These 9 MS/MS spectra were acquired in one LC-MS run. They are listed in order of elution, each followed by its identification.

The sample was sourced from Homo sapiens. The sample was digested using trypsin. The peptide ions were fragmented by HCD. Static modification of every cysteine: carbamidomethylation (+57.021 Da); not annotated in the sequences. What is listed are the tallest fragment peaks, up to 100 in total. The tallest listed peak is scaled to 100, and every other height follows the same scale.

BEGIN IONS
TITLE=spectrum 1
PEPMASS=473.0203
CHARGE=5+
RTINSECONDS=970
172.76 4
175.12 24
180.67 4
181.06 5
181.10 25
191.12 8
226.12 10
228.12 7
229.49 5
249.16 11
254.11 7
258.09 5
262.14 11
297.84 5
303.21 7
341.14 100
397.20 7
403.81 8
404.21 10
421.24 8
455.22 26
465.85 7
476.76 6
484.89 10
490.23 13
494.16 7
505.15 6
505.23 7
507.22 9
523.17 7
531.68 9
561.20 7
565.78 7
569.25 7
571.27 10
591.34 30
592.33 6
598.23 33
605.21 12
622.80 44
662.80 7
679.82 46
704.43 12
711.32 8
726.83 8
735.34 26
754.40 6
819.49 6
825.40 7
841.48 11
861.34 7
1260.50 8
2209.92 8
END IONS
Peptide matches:
1. PGADPCLYQNGGCEHICKKR picked at isotope +1 (0.90)
Formula: C97H154N32O31S3 | Bond coverage: 12 of 19 | Protein: Pro-epidermal growth factor (EGF, P01133) | Residues: 740-759 | Residues the ladder does not order: P1-A3, P5-C6, Y8-Q9, C13-E14, C17-K18
Assigned peaks: 175.12: y1 +R | 303.21: y2 +K | 591.34: y4 +CK | 704.43: y5 +I | 841.48: y6 +H | 421.24: y6++ | 565.78: y8++ +CE | 622.80: y10++ +GG | 679.82: y11++ +N | 825.40: y13++ +YQ | 226.12: b3 +PGA | 341.14: b4 +D | 598.23: b6 +PC | 711.32: b7 +L | 476.76: y7-H2O++ | 735.34: y12-NH3++ | 258.09: internal PC

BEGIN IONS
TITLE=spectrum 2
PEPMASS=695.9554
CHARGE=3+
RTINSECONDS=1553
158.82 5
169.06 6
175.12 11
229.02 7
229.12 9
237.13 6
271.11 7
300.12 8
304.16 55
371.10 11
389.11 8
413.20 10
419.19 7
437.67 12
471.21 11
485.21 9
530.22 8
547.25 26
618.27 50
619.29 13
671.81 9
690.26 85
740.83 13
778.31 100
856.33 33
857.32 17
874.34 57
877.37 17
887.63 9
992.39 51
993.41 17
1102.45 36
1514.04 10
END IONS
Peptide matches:
1. [Carbamyl]-M[Oxidation]PYECGPSLDVCAQDER (0.90)
Formula: C83H128N24O33S3 | Precursor error: +9.9 ppm | Bond coverage: 7 of 16 | Protein: Complement component C7 (C7, P10643) | Residues: 717-733 | Residues the ladder does not order: M1-D10
Assigned peaks: 175.12: y1 +R | 304.16: y2 +E | 419.19: y3 +D | 547.25: y4 +Q | 618.27: y5 +A | 778.31: y6 +C | 877.37: y7 +V | 530.22: y4-NH3 | 413.20: internal PSLD

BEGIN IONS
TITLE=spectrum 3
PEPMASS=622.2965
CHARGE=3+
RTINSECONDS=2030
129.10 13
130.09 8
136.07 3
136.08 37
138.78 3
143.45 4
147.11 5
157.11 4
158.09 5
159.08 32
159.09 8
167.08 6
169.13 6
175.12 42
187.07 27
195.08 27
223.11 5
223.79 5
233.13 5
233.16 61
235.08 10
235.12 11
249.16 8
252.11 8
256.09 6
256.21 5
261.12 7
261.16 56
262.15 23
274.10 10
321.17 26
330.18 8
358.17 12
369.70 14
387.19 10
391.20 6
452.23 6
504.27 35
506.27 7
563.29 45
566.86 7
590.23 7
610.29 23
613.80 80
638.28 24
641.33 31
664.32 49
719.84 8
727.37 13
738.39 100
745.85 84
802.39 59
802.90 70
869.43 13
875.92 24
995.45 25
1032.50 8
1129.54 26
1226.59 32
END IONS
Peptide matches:
1. DASLNHPPYMPHLESR picked at isotope +1 (0.90)
Formula: C81H122N24O25S | Bond coverage: 11 of 15 | Protein: Maltase-glucoamylase (MGAM, O43451) | Residues: 1438-1453 | Residues the ladder does not order: D1-A2, L4-H6, P8-Y9
Assigned peaks: 175.12: y1 +R | 262.15: y2 +S | 391.20: y3 +E | 504.27: y4 +L | 641.33: y5 +H | 321.17: y5++ | 738.39: y6 +P | 369.70: y6++ | 869.43: y7 +M | 1129.54: y9 +PY | 1226.59: y10 +P | 613.80: y10++ | 187.07: b2 +DA | 274.10: b3 +S | 638.28: b6 +LNH | 995.45: b9 +PPY | 157.11: y1-H2O | 158.09: y1-NH3 | 256.09: b3-H2O | 159.08: a2 | 610.29: a6 | 235.12: internal HP | 252.11: internal NH | 358.17: internal PPY | 136.08: immonium Y

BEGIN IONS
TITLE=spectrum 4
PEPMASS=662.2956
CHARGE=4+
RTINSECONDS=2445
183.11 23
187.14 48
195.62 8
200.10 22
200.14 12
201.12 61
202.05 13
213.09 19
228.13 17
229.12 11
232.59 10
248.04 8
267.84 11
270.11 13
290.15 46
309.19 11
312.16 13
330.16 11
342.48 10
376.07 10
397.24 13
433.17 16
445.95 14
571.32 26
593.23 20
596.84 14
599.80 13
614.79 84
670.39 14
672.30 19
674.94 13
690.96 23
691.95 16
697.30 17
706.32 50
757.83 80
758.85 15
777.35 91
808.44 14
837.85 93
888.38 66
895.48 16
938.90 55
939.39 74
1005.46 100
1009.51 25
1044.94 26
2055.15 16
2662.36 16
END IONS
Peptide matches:
1. EVTINPDTTCGNDWVCEHRWR picked at isotope +1 (0.85)
Formula: C111H165N35O37S2 | Bond coverage: 9 of 20 | Residues the ladder does not order: E1-V2, I4-N5, P6-D7, G11-N12, W14-R21
Assigned peaks: 614.79: y8++ | 672.30: y9++ +D | 757.83: y11++ +GN | 837.85: y12++ +C | 888.38: y13++ +T | 938.90: y14++ +T | 1044.94: y16++ +PD | 229.12: b2 +EV | 330.16: b3 +T | 312.16: b3-H2O | 201.12: a2 | 939.39: y14++ isotope

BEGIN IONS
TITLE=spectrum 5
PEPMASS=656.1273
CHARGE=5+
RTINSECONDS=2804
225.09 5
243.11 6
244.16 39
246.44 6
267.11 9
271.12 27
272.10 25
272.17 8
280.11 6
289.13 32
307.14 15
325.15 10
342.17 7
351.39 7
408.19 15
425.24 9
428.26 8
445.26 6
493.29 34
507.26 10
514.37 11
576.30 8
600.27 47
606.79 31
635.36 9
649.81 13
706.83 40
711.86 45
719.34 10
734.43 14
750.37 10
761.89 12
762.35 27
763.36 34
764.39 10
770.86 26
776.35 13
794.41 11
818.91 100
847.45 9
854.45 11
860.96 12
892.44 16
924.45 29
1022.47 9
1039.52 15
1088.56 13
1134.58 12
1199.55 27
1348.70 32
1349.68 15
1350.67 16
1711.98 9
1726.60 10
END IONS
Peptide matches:
1. CKPVNTFVHEPLVDVQNVCFQEKVTCK picked at isotope +1 (0.90)
Formula: C143H227N39O43S3 | Bond coverage: 14 of 26 | Protein: Ribonuclease pancreatic (RNASE1, P07998) | Residues: 68-94 | Residues the ladder does not order: C1-K2, P3-E10, P11-L12, V13-D14, E22-K23, C26-K27
Assigned peaks: 307.14: y2 +CK | 408.19: y3 +T | 507.26: y4 +V | 764.39: y6 +EK | 892.44: y7 +Q | 1039.52: y8 +F | 1199.55: y9 +C | 600.27: y9++ | 649.81: y10++ +V | 706.83: y11++ +N | 770.86: y12++ +Q | 289.13: b2 +CK | 606.79: b10++ | 711.86: b12++ +PL | 818.91: b14++ +VD | 762.35: y12-NH3++ | 271.12: b2-H2O | 272.10: b2-NH3 | 243.11: internal QN | 267.11: internal HE | 342.17: internal VQN | 425.24: internal PLVD

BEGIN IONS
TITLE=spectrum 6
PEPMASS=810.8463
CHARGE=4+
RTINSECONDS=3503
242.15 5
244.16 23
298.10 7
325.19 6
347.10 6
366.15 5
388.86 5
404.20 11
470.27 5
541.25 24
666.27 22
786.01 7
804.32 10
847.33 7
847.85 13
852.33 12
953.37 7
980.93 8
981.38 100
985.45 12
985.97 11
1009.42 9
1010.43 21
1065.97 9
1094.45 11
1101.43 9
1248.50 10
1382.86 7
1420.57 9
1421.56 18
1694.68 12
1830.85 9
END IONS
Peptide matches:
1. FRCSDGEELQGPGLSWGDFGDWSDHCPK picked at isotope +1 (0.90)
Formula: C140H195N39O47S2 | Bond coverage: 13 of 27 | Protein: Vitelline membrane outer layer protein 1 homolog (VMO1, Q7Z5L0) | Residues: 144-171 | Residues the ladder does not order: F1-D5, G6-E7, P12-L14, S15-W16, G17-D18, G20-D24, P27-K28
Assigned peaks: 244.16: y2 +PK | 404.20: y3 +C | 541.25: y4 +H | 1101.43: y9 | 1248.50: y10 +F | 1420.57: y12 +GD | 847.33: y14++ +SW | 980.93: y17++ +PGL | 1009.42: y18++ +G | 666.27: b5 | 852.33: b7 +GE | 981.38: b8 +E | 1094.45: b9 +L | 242.15: internal LQ | 298.10: internal HC | 325.19: internal GPGL

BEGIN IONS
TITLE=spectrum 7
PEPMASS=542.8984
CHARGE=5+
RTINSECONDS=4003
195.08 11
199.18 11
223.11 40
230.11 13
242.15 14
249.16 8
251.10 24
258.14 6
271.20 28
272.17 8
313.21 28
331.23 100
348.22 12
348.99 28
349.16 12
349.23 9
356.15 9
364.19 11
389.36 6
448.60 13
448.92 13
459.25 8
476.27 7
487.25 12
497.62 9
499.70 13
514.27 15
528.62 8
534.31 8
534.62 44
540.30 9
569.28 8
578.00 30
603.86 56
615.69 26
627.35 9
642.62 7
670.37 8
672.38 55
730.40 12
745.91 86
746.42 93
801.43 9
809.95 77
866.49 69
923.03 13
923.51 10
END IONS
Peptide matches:
1. TQSGLQSYLLQFHGLVRLVHQER picked at isotope +1 (0.90)
Formula: C121H193N37O34 | Bond coverage: 9 of 22 | Protein: Endothelial protein C receptor (PROCR, Q9UNN8) | Residues: 82-104 | Residues the ladder does not order: T1-Q2, S3-L5, Q6-Y8, G14-V19, H20-R23
Assigned peaks: 569.28: y4 | 603.86: y10++ | 672.38: y11++ +H | 448.60: y11+++ | 745.91: y12++ +F | 497.62: y12+++ | 809.95: y13++ +Q | 540.30: y13+++ | 866.49: y14++ +L | 578.00: y14+++ | 923.03: y15++ +L | 615.69: y15+++ | 230.11: b2 +TQ | 487.25: b5 +SGL | 801.43: y13-NH3++ | 356.15: b4-H2O | 459.25: a5 | 223.11: internal SY-CO | 242.15: internal LQ | 251.10: internal SY | 258.14: internal SGL | 364.19: internal SYL | 746.42: y12++ isotope

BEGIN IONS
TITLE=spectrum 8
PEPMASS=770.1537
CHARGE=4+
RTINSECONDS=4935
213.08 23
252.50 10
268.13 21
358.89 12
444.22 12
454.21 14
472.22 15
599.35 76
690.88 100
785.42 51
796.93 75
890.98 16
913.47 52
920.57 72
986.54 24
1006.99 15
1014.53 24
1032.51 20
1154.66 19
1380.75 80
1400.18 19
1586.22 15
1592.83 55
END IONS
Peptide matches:
1. RLEVTWQTPSTWPDPESFPLKFFLR (0.90)
Formula: C147H213N35O38 | Precursor error: +1.5 ppm | Bond coverage: 8 of 24 | Protein: Ciliary neurotrophic factor receptor subunit alpha (CNTFR, P26992) | Residues: 221-245 | Residues the ladder does not order: R1-T5, P9-W12, P13-D14, P15-E16, S17-F18, P19-R25
Assigned peaks: 920.57: y7 | 1154.66: y9 +SF | 1380.75: y11 +PE | 690.88: y11++ | 1592.83: y13 +PD | 1032.51: y17++ | 599.35: b5 | 785.42: b6 +W | 913.47: b7 +Q | 1014.53: b8 +T | 213.08: internal PD

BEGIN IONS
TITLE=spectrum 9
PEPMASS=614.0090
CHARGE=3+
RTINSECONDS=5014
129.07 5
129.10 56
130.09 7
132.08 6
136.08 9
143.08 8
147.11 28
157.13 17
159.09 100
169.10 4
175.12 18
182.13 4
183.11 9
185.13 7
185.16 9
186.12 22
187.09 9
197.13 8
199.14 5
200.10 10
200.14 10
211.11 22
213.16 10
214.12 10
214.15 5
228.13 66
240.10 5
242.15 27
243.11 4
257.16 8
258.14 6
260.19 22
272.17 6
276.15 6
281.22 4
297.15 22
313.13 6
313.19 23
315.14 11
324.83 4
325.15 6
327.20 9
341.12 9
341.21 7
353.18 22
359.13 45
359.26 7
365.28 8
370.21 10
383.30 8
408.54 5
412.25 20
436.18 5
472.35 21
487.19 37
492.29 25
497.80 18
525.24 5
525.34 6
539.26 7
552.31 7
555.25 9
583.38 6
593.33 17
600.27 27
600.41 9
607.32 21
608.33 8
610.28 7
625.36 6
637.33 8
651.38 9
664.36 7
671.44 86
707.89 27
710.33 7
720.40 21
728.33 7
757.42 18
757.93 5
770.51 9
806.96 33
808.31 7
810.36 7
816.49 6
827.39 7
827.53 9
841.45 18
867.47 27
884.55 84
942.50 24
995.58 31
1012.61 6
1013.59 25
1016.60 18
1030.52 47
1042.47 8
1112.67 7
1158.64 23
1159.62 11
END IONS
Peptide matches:
1. DGWQLQVQGGVAQLVIK picked at isotope +1 (0.90)
Formula: C83H135N23O24 | Bond coverage: 14 of 16 | Protein: Secreted and transmembrane protein 1 (SECTM1, Q8WVN6) | Residues: 89-105 | Residues the ladder does not order: D1-W3
Assigned peaks: 147.11: y1 +K | 260.19: y2 +I | 359.26: y3 +V | 472.35: y4 +L | 600.41: y5 +Q | 671.44: y6 +A | 770.51: y7 +V | 827.53: y8 +G | 884.55: y9 +G | 1012.61: y10 +Q | 359.13: b3 +DGW | 487.19: b4 +Q | 600.27: b5 +L | 728.33: b6 +Q | 827.39: b7 +V | 129.10: y1-H2O | 130.09: y1-NH3 | 583.38: y5-NH3 | 995.58: y10-NH3 | 341.12: b3-H2O | 710.33: b6-H2O | 810.36: b7-NH3 | 214.12: internal GGV | 228.13: internal GVA | 243.11: internal QGG | 313.19: internal AQL | 341.21: internal LQV | 370.21: internal QLQ | 412.25: internal VAQL | 159.09: immonium W